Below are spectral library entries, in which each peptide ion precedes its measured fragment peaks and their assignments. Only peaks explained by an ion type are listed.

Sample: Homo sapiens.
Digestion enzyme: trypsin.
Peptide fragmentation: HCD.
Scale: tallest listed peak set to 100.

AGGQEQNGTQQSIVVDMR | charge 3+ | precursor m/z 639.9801
306.162, 100% y2+
619.329, 54% y5+
520.260, 20% y4+
819.446, 19% y7+
732.414, 18% y6+
421.190, 12% y3+
186.089, 11% b3+
175.121, 9% y1+
129.067, 8% b2+
314.147, 7% b4+
947.509, 7% y8+
240.100, 6% int QE-H2O
443.193, 6% b5+
243.111, 5% int QN
289.135, 5% y2-NH3+
198.089, 5% int QS-H2O
571.252, 5% b6+
930.487, 4% y8-NH3+
425.181, 3% b5-H2O+
1168.515, 3% b12-H2O+
668.265, 3% b7-NH3+
158.094, 3% a3+
297.122, 3% b4-NH3+
954.408, 3% b10-NH3+
257.127, 3% int QQ
825.350, 3% b9-H2O+
404.164, 3% y3-NH3+
426.164, 3% b5-NH3+
929.503, 3% y8-H2O+
554.224, 3% b6-NH3+
953.413, 2% b10-H2O+
971.420, 2% b10+
685.296, 2% b7+
258.111, 2% int QE
216.100, 2% int QS
Match confidence: almost certain, 99%

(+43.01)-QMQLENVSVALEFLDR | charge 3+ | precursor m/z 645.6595
863.464, 100% y7+
679.342, 93% y5+
787.341, 77% b6+
792.426, 63% y6+
550.300, 53% y4+
955.430, 47% b8-H2O+
1049.562, 34% y9+
175.119, 33% y1+
414.145, 26% b3-NH3+
962.528, 24% y8+
673.303, 24% b5+
869.382, 22% b7-NH3+
157.134, 21% int AL-CO
544.254, 20% b4+
101.071, 18% Imm-Q
185.127, 18% int AL
527.233, 16% b4-NH3+
Match confidence: almost certain, 99%

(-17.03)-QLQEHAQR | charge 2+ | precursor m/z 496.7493
374.215, 100% y3+
511.274, 90% y4+
640.317, 85% y5+
488.235, 77% p-NH3++
110.072, 68% Imm-H
175.119, 58% y1+
353.182, 52% b3+
303.177, 44% y2+
619.284, 43% b5+
101.071, 38% Imm-Q
376.176, 34% y6-NH3++
487.743, 32% p-H2O++
197.129, 32% a2+
225.123, 29% b2+
591.289, 26% a5+
256.140, 25% y4++
818.380, 23% b7+
690.321, 19% b6+
375.686, 18% y6-H2O++
768.374, 13% y6+
384.691, 13% y6++
258.109, 11% int QE
622.305, 11% y5-H2O+
112.087, 10% Imm-R-NH3
320.662, 9% y5++
751.347, 9% y6-NH3+
102.055, 5% Imm-E
311.656, 4% y5-H2O++
158.093, 4% y1-NH3+
482.224, 4% b4+
325.187, 4% a3+
602.256, 3% b5-NH3+
242.150, 3% int LQ
Match confidence: almost certain, 99%